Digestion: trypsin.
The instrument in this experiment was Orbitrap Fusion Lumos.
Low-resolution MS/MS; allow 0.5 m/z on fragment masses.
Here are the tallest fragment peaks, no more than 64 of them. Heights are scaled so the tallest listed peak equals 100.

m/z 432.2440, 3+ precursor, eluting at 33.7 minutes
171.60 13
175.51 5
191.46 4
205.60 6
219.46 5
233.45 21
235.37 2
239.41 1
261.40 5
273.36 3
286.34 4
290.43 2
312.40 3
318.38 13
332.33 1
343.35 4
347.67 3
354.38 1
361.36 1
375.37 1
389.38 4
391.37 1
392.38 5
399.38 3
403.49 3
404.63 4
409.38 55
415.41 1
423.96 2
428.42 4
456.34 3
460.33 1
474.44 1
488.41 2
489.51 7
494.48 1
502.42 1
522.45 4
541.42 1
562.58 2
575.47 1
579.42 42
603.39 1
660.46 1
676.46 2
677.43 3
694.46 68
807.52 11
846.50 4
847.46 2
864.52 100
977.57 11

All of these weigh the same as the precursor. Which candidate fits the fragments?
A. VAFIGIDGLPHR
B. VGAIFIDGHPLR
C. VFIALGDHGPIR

A (VAFIGIDGLPHR). A count of matched b and y ions gives 19 for A, 10 for B and 6 for C.

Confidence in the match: 90%
Peaks accounted for: {"312.40": "y2", "318.38": "b3", "347.67": "y6^2", "392.38": "y3-17", "404.63": "y7^2", "409.38": "y3", "488.41": "b5", "489.51": "y9^2", "522.45": "y4", "579.42": "y5", "677.43": "y6-17", "694.46": "y6", "807.52": "y7", "864.52": "y8", "977.57": "y9"}